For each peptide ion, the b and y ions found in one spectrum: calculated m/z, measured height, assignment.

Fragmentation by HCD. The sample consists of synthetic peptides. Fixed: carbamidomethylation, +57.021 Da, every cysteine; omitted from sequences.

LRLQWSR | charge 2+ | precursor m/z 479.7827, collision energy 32
175.12; 100% = y1
262.15; 11% = y2
270.19; 20% = b2
423.24; 9% = y6^2
448.23; 23% = y3
511.34; 29% = b4
576.29; 20% = y4
689.37; 91% = y5
697.41; 17% = b5
784.45; 20% = b6

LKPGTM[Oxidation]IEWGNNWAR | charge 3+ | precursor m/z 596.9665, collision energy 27
175.12; 7% = y1
242.19; 37% = b2
246.16; 9% = y2
322.68; 2% = b6^2
379.22; 2% = b7^2
432.24; 9% = y3
443.74; 2% = b8^2
452.21; 14% = y7^2
536.78; 2% = b9^2
546.28; 13% = y4
565.29; 2% = b10^2
644.34; 9% = b6
660.32; 15% = y5
717.34; 60% = y6
757.43; 5% = b7
772.37; 5% = b13^2
774.36; 100% = y13^2
838.40; 7% = y14^2
886.47; 23% = b8
903.42; 57% = y7
1032.46; 14% = y8
1072.55; 2% = b9
1129.57; 2% = b10
1145.55; 3% = y9

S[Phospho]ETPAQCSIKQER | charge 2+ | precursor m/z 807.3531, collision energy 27
175.12; 4% = y1
297.05; 2% = b2
304.16; 3% = y2
398.10; 3% = b3
432.22; 6% = y3
524.76; 3% = y8^2
560.32; 7% = y4
608.81; 100% = y10^2
659.33; 25% = y11^2
673.40; 2% = y5
723.85; 10% = y12^2
760.43; 6% = y6
920.46; 12% = y7
1048.52; 6% = y8
1119.56; 4% = y9
1216.61; 13% = y10
1439.59; 1% = b12

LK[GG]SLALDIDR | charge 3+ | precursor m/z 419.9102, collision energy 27
175.12; 16% = y1
202.12; 2% = y3^2
259.63; 2% = y4^2
290.15; 19% = y2
314.19; 1% = b5^2
316.17; 6% = y5^2
356.23; 4% = b2
403.23; 37% = y3
443.26; 4% = b3
518.26; 100% = y4
556.35; 11% = b4
572.82; 1% = y9^2
627.38; 53% = b5
631.34; 29% = y5
702.38; 7% = y6
740.47; 4% = b6
855.49; 3% = b7
902.49; 1% = y8

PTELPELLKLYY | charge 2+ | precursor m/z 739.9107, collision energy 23
182.08; 9% = y1
199.11; 20% = b2
328.15; 42% = b3
345.14; 30% = y2
441.23; 100% = b4
458.23; 7% = y3
511.30; 2% = b9^2
519.80; 4% = y8^2
538.29; 3% = b5
567.84; 36% = b10^2
576.34; 2% = y9^2
586.32; 18% = y4
640.86; 2% = y10^2
649.37; 73% = b11^2
667.33; 6% = b6
691.38; 1% = y11^2
699.41; 8% = y5
780.41; 13% = b7
812.49; 4% = y6
893.50; 19% = b8
941.53; 2% = y7
1021.59; 10% = b9
1038.59; 83% = y8
1134.68; 18% = b10
1151.67; 9% = y9
1280.71; 9% = y10
1297.74; 6% = b11
1381.76; 4% = y11

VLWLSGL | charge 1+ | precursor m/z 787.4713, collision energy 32
132.10; 4% = y1
189.12; 7% = y2
213.16; 36% = b2
276.16; 16% = y3
389.24; 12% = y4
399.24; 100% = b3
512.32; 19% = b4
575.32; 9% = y5
599.36; 5% = b5
656.38; 3% = b6